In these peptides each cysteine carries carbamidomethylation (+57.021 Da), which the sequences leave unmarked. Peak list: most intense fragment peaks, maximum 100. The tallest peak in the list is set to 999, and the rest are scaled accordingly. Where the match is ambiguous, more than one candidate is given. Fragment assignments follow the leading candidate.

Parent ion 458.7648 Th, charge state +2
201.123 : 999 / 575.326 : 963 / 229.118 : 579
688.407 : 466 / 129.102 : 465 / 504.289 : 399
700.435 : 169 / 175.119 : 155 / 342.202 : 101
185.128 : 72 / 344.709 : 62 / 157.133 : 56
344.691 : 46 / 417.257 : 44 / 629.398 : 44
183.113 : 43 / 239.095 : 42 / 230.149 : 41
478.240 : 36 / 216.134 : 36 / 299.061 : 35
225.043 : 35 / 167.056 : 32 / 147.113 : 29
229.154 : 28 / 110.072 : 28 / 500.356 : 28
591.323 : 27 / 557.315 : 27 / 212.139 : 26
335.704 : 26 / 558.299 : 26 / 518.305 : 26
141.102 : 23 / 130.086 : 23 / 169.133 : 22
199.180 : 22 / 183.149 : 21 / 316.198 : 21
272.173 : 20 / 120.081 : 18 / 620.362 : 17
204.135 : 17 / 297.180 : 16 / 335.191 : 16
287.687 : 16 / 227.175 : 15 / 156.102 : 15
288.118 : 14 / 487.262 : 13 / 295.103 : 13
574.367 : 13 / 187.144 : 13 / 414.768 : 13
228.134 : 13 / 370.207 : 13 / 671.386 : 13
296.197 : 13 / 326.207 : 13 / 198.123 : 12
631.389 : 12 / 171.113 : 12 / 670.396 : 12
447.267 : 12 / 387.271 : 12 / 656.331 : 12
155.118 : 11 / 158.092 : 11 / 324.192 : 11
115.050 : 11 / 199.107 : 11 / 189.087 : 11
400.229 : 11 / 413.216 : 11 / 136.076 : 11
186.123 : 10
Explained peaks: y1 = 175.119 | y2 = 417.257 | y3 = 504.289 | y4 = 575.326 | y5 = 688.407 | y5++ = 344.709 | b2 = 229.118 | b3 = 342.202 | y1-NH3 = 158.092 | y2-NH3 = 400.229 | y3-NH3 = 487.262 | y4-H2O = 557.315 | y4-NH3 = 558.299 | y5-H2O = 670.396 | y5-NH3 = 671.386 | y5-H2O++ = 335.704 | b3-H2O = 324.192 | a2 = 201.123 | internal LA-CO = 157.133 | internal LA = 185.128 | internal LL-CO = 199.180 | internal LL = 227.175
Suggested sequence: DLLASK(+114.04)R
Estimated confidence: near certain, 99%
Theoretical neutral mass: 915.5138 Da
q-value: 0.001
Residues whose order the peaks leave open: D1-L2
Apparently also in the isolation window: SKAEILVR [z=2] - b2 = 216.134 | y3 = 387.271 | y4 = 500.356 | y5 = 629.398 | y6 = 700.435

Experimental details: The sample was obtained from Phaffia rhodozyma. Proteins were extracted from 12 h cultures in urea buffer, alkylated with iodoacetamide, digested with trypsin and desalted on C18. K-ε-GG peptides were enriched by antibody. Analysis used nanoLC C18 on a Q Exactive HF-X in positive mode, DDA top20 with HCD. Sample conditions: strain: CBS 6938; genotype: wild type; material: cells; time: 12 h culture; extract: K-ε-GG ubiquitin remnant peptide enrichment. Proteins were proteolysed with trypsin. Run on Q Exactive HF-X, fragmented with HCD.